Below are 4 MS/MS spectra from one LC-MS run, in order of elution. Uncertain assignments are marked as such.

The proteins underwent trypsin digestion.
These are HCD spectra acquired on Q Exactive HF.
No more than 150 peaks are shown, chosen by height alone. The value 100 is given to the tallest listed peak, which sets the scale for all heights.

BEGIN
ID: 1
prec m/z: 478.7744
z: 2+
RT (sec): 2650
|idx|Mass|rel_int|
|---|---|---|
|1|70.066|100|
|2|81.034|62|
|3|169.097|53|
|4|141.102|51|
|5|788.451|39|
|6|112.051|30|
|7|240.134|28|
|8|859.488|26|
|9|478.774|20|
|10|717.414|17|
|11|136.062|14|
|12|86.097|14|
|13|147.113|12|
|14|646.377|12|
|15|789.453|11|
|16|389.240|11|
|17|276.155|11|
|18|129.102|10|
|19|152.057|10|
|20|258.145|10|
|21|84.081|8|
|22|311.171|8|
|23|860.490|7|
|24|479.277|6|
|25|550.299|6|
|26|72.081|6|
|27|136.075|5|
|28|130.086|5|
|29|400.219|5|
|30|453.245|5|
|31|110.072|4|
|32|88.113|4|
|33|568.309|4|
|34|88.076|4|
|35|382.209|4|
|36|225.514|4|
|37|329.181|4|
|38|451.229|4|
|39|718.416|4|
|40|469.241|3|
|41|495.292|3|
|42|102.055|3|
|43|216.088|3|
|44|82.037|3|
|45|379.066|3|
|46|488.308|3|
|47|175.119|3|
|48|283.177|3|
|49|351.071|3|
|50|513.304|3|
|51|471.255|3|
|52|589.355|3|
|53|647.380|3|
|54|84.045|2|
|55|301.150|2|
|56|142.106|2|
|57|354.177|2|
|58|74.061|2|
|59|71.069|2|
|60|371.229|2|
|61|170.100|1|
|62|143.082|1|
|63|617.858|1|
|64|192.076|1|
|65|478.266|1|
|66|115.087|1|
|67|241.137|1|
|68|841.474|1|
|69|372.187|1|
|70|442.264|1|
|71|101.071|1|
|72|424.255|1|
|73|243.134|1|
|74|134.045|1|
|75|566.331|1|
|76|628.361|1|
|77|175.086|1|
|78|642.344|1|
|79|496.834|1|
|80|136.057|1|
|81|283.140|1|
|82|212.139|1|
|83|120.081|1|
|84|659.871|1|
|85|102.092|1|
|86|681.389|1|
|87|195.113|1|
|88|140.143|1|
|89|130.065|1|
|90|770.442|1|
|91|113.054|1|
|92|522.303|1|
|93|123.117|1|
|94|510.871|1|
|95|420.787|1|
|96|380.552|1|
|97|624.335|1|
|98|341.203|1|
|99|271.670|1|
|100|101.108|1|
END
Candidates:
  PAAAGTVIEK [very strong]
Peak annotations:
147.113 → y1+
276.155 → y2+
389.240 → y3+
488.308 → y4+
589.355 → y5+
646.377 → y6+
717.414 → y7+
788.451 → y8+
859.488 → y9+
169.097 → b2+
240.134 → b3+
311.171 → b4+
469.241 → b6+
568.309 → b7+
681.389 → b8+
129.102 → y1-H2O+
130.086 → y1-NH3+
258.145 → y2-H2O+
371.229 → y3-H2O+
628.361 → y6-H2O+
770.442 → y8-H2O+
841.474 → y9-H2O+
451.229 → b6-H2O+
550.299 → b7-H2O+
141.102 → a2+
212.139 → a3+
283.177 → a4+
478.774 → p++
115.087 → internal AA-CO
143.082 → internal AA
243.134 → internal IE
301.150 → internal AAGT
329.181 → internal AGTV
70.066 → immonium P
72.081 → immonium V
74.061 → immonium T
84.045 → immonium E-H2O
84.081 → immonium K-NH3
86.097 → immonium L/I
101.108 → immonium K
102.055 → immonium E
71.069 → immonium P isotope
142.106 → a2+ isotope
170.100 → b2+ isotope
241.137 → b3+ isotope
479.277 → p++ isotope
647.380 → y6+ isotope
718.416 → y7+ isotope
789.453 → y8+ isotope
860.490 → y9+ isotope

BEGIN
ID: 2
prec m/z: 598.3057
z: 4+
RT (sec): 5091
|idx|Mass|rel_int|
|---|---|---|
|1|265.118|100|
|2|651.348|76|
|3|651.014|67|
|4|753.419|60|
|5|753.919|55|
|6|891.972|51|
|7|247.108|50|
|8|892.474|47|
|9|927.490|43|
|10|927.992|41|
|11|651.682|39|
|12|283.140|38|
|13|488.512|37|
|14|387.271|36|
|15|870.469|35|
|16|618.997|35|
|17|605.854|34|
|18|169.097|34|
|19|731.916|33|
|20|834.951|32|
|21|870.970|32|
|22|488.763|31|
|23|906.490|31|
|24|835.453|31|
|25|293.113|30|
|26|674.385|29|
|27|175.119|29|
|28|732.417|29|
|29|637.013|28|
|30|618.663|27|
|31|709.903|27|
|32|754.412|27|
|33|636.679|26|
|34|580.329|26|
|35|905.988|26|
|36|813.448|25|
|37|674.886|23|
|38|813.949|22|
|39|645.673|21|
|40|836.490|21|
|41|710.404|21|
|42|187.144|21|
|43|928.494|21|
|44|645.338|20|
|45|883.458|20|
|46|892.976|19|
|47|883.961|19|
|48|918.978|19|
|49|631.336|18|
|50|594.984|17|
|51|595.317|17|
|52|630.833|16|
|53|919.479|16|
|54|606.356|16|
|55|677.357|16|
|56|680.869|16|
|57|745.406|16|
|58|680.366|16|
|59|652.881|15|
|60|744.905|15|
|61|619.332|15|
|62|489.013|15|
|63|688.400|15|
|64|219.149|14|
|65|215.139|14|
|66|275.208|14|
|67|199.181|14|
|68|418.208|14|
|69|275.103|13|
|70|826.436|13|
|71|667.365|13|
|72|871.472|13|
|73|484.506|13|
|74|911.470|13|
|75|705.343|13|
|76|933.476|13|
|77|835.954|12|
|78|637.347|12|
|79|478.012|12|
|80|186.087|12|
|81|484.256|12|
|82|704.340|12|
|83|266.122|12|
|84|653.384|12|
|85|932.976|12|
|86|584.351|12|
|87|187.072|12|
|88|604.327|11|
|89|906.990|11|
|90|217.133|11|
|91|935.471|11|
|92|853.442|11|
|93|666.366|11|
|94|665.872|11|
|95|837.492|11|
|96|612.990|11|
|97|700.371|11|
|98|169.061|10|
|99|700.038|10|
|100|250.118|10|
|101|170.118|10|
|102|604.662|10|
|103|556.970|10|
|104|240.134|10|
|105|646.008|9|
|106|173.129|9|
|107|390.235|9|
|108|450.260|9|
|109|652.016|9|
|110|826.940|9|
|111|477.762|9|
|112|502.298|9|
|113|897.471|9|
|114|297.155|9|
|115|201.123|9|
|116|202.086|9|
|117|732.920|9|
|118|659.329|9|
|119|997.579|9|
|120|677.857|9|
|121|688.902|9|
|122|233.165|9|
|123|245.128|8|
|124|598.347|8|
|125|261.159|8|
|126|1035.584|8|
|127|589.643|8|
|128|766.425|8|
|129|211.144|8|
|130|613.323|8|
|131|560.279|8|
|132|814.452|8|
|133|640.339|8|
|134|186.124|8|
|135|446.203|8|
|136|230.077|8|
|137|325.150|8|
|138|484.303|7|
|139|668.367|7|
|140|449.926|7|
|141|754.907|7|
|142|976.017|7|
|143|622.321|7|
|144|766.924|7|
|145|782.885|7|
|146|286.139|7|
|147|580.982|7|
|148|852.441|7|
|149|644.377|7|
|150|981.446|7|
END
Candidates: unassigned

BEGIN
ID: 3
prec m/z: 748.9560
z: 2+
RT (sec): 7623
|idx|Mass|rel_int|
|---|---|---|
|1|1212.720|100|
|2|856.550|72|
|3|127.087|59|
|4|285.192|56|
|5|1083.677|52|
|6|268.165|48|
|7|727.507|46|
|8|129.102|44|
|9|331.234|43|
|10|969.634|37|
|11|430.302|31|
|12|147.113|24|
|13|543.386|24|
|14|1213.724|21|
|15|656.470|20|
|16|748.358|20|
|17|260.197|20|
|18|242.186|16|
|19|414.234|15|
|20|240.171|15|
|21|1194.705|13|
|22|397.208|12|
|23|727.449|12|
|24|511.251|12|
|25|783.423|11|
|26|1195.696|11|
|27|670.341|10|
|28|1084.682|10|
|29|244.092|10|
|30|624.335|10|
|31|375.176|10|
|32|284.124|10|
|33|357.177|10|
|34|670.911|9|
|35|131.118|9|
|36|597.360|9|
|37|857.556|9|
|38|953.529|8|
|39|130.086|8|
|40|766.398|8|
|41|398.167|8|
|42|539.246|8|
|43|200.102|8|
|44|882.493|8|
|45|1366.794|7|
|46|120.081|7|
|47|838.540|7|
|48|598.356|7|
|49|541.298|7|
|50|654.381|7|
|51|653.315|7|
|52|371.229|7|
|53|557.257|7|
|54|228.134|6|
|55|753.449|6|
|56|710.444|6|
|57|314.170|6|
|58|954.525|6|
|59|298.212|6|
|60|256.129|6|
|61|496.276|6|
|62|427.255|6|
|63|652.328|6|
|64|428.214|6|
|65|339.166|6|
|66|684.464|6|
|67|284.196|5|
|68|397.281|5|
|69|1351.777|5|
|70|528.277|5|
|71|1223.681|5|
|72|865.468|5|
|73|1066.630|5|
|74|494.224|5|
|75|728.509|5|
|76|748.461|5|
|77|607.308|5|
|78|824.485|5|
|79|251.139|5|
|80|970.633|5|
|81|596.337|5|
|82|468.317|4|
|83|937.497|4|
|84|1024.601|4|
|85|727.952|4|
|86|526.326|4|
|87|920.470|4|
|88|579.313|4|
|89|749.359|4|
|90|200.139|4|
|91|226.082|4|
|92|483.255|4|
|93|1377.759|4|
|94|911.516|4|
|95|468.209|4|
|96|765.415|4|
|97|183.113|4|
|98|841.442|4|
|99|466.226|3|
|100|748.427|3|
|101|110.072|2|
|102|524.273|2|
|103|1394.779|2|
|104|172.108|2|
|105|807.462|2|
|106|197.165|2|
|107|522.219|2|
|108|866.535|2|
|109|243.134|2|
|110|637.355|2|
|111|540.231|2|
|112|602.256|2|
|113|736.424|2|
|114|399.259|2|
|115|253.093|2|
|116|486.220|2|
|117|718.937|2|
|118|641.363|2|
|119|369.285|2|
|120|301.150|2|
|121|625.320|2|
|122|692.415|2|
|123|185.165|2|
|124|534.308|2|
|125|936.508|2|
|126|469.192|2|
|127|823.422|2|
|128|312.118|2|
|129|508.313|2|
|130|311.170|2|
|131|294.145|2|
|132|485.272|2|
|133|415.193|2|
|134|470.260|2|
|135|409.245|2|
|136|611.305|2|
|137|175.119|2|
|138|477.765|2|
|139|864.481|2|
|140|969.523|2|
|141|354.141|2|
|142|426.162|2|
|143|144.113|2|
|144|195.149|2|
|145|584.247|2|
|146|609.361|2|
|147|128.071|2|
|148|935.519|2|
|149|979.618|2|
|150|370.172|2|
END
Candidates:
  LK(carb)ENLEALLVALK [strong]
Peak annotations:
147.113 → y1+
260.197 → y2+
331.234 → y3+
430.302 → y4+
543.386 → y5+
656.470 → y6+
727.507 → y7+
856.550 → y8+
969.634 → y9+
1083.677 → y10+
1212.720 → y11+
692.415 → y12++
285.192 → b2+
414.234 → b3+
528.277 → b4+
641.363 → b5+
841.442 → b7+
477.765 → b8++
534.308 → b9++
129.102 → y1-H2O+
130.086 → y1-NH3+
242.186 → y2-H2O+
838.540 → y8-H2O+
1194.705 → y11-H2O+
598.356 → y11-NH3++
1366.794 → y12-NH3+
268.165 → b2-NH3+
397.208 → b3-NH3+
511.251 → b4-NH3+
624.335 → b5-NH3+
936.508 → b8-H2O+
937.497 → b8-NH3+
200.139 → internal NL-CO
226.082 → internal EN-H2O
228.134 → internal NL
243.134 → internal LE
244.092 → internal EN
284.196 → internal LVA
298.212 → internal ALL
301.150 → internal K(carb)E
314.170 → internal LEA
339.166 → internal ENL-H2O
357.177 → internal ENL
397.281 → internal ALLV
415.193 → internal K(carb)EN
427.255 → internal LEAL
428.214 → internal NLEA
486.220 → internal ENLE
728.509 → y7+ isotope
857.556 → y8+ isotope
970.633 → y9+ isotope
1084.682 → y10+ isotope
1213.724 → y11+ isotope

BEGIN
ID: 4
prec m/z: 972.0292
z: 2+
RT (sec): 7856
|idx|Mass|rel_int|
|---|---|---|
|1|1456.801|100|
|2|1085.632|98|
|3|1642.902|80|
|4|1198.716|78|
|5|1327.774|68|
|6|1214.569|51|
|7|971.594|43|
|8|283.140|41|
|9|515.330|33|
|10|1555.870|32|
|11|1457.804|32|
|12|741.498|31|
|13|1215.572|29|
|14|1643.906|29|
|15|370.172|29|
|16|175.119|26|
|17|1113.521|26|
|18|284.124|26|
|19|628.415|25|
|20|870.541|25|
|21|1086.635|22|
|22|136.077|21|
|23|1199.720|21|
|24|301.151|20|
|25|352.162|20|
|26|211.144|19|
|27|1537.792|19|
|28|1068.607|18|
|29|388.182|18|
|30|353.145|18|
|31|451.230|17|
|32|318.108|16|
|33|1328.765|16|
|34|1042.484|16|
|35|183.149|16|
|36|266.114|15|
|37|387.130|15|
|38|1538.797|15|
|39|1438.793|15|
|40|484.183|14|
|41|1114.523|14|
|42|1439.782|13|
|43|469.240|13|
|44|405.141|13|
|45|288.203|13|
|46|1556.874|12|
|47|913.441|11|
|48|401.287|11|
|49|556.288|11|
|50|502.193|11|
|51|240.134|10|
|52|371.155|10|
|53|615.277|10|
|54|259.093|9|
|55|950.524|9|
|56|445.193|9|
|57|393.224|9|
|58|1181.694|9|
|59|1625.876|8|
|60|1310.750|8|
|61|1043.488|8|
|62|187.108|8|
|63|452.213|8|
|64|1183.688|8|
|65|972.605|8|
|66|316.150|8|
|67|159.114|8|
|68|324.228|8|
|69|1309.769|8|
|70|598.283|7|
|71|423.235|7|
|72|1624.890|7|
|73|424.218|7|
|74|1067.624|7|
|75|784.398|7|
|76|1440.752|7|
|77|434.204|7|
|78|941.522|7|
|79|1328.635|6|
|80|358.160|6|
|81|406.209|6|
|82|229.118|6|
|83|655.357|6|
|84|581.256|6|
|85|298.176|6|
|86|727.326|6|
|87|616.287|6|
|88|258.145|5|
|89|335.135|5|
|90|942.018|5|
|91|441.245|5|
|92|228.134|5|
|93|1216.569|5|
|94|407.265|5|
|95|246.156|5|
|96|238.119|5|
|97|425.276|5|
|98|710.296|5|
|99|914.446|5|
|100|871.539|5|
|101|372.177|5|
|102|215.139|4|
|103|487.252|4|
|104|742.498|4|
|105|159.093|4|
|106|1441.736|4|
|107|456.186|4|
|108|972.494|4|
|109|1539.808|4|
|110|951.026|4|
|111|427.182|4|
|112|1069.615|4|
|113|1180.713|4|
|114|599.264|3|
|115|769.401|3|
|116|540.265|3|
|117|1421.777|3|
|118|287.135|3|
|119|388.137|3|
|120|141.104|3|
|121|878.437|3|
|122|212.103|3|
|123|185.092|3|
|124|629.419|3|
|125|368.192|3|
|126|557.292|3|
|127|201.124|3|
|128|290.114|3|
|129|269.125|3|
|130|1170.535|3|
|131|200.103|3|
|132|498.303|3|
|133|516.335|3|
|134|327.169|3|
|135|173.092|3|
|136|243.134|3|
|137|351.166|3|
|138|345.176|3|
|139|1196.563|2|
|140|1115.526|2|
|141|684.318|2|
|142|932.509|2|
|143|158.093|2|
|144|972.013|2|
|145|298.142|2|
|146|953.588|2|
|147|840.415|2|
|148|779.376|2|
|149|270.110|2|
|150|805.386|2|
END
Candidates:
  EK(carb)SVEELNTELLNLLR [strong]
Peak annotations:
175.119 → y1+
288.203 → y2+
401.287 → y3+
515.330 → y4+
628.415 → y5+
741.498 → y6+
870.541 → y7+
1085.632 → y9+
1198.716 → y10+
1456.801 → y12+
1555.870 → y13+
1642.902 → y14+
301.151 → b2+
388.182 → b3+
487.252 → b4+
158.093 → y1-NH3+
498.303 → y4-NH3+
1067.624 → y9-H2O+
1068.607 → y9-NH3+
1180.713 → y10-H2O+
1181.694 → y10-NH3+
1438.793 → y12-H2O+
1624.890 → y14-H2O+
1625.876 → y14-NH3+
283.140 → b2-H2O+
284.124 → b2-NH3+
370.172 → b3-H2O+
371.155 → b3-NH3+
469.240 → b4-H2O+
598.283 → b5-H2O+
599.264 → b5-NH3+
727.326 → b6-H2O+
840.415 → b7-H2O+
159.114 → internal SV-CO
187.108 → internal SV
201.124 → internal VE-CO
215.139 → internal EL-CO
228.134 → internal LN
229.118 → internal VE
243.134 → internal EL
259.093 → internal EE
298.142 → internal SVE-H2O
316.150 → internal SVE
358.160 → internal VEE
372.177 → internal EEL
445.193 → internal SVEE
516.335 → y4+ isotope
629.419 → y5+ isotope
742.498 → y6+ isotope
871.539 → y7+ isotope
1069.615 → y9-NH3+ isotope
1086.635 → y9+ isotope
1199.720 → y10+ isotope
1457.804 → y12+ isotope
1556.874 → y13+ isotope
1643.906 → y14+ isotope